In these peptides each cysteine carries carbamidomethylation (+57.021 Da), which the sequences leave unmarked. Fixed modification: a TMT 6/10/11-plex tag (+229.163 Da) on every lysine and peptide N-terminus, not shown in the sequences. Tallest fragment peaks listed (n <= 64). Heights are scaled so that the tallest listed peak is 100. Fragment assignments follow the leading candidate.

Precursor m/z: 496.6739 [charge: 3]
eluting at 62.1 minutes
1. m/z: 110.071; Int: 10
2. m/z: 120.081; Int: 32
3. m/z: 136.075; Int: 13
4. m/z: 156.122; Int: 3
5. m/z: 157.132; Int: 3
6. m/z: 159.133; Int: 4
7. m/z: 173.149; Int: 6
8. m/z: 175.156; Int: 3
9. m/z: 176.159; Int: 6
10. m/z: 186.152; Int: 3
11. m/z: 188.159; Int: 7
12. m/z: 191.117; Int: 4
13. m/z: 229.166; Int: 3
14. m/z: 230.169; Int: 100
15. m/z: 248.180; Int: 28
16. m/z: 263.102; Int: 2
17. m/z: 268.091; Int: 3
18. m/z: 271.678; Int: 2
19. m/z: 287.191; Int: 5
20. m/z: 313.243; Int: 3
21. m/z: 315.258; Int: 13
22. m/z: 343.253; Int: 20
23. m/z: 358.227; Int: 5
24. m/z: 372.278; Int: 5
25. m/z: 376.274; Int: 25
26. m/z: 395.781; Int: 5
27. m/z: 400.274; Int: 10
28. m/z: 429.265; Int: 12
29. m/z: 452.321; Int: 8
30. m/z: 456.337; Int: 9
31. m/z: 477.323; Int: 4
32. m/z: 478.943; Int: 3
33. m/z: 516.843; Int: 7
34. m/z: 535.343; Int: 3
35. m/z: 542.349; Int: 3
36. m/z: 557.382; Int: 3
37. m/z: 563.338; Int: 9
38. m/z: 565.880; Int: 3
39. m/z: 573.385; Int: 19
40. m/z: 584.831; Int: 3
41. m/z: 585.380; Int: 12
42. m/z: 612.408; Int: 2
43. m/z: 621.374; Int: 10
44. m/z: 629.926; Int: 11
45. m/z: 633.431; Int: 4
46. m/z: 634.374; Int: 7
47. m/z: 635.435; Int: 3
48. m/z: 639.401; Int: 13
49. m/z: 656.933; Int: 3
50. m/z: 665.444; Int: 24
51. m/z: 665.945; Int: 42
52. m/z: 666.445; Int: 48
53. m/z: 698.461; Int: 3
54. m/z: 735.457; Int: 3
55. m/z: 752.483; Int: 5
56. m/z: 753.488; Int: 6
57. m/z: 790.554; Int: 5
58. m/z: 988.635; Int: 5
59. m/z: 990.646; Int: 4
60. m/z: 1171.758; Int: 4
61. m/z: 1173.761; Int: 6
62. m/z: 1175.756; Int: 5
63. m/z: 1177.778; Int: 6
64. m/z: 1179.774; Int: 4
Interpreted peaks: 230.169 (whole tag), 315.258 (a1), 343.253 (b1), 376.274 (y1), 395.781 (y3(2+)), 452.321 (y4(2+)), 456.337 (b2), 516.843 (y5(2+)), 557.382 (a3), 573.385 (y6(2+)), 585.380 (b3), 698.461 (b4), 790.554 (y3)
Best hit: ILEIGKK (99%)
Mods: only the fixed ones
Formula: C61[13C]12H129N12[15N]3O16
Theoretical neutral mass: 1487.0055 Da
Precursor mass error: -3.8 ppm
Intensity explained: 36%
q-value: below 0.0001
Protein: TATA-box binding protein associated factor 4 (Taf4, E9QAP7)
Neutral mass: 1487.000 Da
Order not fixed by the main ion series: G5-K6

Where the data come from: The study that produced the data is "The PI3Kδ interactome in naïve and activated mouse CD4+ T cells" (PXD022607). The sample was prepared from Mus musculus. Proteins were subjected to digestion with trypsin. Instrument: Q Exactive Plus; fragmentation: HCD.